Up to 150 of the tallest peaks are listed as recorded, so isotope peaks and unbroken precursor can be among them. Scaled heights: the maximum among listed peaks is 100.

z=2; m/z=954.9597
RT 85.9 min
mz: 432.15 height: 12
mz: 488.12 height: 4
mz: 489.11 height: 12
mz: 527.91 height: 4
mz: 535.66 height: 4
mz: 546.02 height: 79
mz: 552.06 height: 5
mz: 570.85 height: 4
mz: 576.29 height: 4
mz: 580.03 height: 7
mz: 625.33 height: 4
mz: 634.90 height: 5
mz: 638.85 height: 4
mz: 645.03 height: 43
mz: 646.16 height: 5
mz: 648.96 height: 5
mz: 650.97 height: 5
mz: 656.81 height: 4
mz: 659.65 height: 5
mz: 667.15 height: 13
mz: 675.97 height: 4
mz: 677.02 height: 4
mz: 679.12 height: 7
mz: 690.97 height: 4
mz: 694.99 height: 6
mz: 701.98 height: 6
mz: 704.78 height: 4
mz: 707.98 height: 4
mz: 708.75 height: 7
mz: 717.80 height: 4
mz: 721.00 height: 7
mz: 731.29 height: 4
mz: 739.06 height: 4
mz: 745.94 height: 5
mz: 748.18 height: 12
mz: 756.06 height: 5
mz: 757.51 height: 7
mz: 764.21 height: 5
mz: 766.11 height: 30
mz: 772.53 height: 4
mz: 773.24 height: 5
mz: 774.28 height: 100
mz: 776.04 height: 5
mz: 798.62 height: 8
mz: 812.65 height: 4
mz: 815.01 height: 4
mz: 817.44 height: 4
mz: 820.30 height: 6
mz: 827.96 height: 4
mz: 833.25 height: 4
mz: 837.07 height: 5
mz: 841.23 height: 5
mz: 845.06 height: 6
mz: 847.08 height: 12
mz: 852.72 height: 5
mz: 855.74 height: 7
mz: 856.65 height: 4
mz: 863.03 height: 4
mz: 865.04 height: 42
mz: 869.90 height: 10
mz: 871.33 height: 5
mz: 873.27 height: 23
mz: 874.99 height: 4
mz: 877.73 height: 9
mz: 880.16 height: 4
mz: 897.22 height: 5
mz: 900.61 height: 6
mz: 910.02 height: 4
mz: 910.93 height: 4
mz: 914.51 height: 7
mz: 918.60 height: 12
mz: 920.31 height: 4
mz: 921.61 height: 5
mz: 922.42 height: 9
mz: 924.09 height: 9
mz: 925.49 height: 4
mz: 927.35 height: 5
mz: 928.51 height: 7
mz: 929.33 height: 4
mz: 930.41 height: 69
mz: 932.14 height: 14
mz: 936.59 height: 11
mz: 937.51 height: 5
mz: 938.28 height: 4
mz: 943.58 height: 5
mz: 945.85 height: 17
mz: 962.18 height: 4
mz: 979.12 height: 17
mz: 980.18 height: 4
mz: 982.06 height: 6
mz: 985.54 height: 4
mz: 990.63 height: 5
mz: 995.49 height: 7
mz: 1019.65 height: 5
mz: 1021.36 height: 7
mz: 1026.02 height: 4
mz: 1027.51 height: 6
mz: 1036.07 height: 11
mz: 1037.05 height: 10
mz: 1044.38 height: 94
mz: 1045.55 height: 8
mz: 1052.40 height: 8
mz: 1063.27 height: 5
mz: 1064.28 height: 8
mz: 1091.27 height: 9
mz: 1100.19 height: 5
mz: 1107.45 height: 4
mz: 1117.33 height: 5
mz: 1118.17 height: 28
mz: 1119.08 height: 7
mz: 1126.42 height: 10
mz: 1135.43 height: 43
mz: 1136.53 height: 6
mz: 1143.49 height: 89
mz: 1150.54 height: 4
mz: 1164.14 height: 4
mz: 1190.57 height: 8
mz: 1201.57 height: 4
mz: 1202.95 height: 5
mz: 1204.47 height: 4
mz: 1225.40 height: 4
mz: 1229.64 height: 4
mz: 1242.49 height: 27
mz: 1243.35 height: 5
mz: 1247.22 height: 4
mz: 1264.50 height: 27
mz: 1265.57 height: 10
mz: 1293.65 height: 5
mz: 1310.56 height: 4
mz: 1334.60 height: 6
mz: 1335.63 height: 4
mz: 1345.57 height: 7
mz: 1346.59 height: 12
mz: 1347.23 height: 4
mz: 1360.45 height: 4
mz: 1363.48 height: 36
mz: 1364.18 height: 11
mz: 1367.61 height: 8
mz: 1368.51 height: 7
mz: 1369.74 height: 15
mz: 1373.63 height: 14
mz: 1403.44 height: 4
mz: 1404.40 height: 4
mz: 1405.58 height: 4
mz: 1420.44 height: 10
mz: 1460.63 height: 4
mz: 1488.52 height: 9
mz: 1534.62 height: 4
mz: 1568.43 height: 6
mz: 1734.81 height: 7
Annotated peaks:
432.15,y4
489.11,y5 +G
546.02,y6 +G
645.03,y7 +V
774.28,y8 +E
873.27,y9 +V
930.41,y10 +G
1044.38,y11 +N
1143.49,y12 +V
1242.49,y13 +V
1373.63,y14 +M
1488.52,y15 +D
667.15,b6
766.11,b7 +V
865.04,b8 +V
979.12,b9 +N
1036.07,b10 +G
1135.43,b11 +V
1264.50,b12 +E
1363.48,b13 +V
1420.44,b14 +G
1534.62,b16 +GG
1126.42,y12-NH3
748.18,b7-H2O
847.08,b8-H2O
962.18,b9-NH3
1117.33,b11-H2O
1346.59,b13-NH3
1403.44,b14-NH3
945.85,p-H2O^2+
646.16,y7 iso1
980.18,b9 iso1
1045.55,y11 iso1
1136.53,b11 iso1
1243.35,y13 iso1
1265.57,b12 iso1
Proposed peptides: {"ADAYDMVVNGVEVGGGSIR": 0.99}
Modifications: none; Calculated monoisotopic mass: 1907.9047 Da; Matched intensity: 58%; Cleavages seen: 13 of 18; Precursor neutral mass: 1907.905 Da

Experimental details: Cleaved with trypsin. Fragment spectra were generated by CID and measured on Orbitrap Fusion Lumos. Fragment tolerance: 0.5 m/z.